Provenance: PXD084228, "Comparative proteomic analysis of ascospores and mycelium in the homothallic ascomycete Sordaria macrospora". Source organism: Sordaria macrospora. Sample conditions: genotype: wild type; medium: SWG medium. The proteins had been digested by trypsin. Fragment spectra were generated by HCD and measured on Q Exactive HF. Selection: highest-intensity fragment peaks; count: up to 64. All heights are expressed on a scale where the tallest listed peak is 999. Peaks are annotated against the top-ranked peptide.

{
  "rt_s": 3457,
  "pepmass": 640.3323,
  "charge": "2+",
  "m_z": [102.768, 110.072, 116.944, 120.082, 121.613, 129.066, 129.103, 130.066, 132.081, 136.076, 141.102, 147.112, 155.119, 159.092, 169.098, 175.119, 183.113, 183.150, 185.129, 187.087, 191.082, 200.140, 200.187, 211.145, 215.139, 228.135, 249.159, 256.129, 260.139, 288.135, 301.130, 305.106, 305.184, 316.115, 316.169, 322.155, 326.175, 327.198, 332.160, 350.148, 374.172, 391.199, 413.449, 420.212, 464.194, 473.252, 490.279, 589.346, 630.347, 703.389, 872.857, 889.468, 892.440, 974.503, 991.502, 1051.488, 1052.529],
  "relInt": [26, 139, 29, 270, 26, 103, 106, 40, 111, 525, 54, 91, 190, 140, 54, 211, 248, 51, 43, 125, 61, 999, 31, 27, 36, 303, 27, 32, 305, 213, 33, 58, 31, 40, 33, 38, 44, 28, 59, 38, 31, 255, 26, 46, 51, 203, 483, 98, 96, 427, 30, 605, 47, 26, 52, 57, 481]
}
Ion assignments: 175.119 = y1 +R; 490.279 = y4 +PAF; 589.346 = y5 +V; 703.389 = y6 +N; 889.468 = y7 +W; 1052.529 = y8 +Y; 228.135 = b2 +NL; 391.199 = b3 +Y; 473.252 = y4-NH3; 374.172 = b3-NH3; 200.140 = a2; 141.102 = PA-CO internal; 169.098 = PA internal; 301.130 = WN internal; 322.155 = YW-CO internal; 350.148 = YW internal; 464.194 = YWN internal; 120.082 = immonium F; 136.076 = immonium Y; 159.092 = immonium W
Leading candidate: NLYWNVPAFR
Probability: 99%
Modified residues: none
Calculated mass: 1278.6509 Da
Mass error: -0.7 ppm
Backbone bonds with an ion: 6 of 9
Protein match: Glutathione S-transferase omega-like 2 (SMACR_01776, A0A8S9A670)
Location: 366-375
Measured neutral mass: 1278.650 Da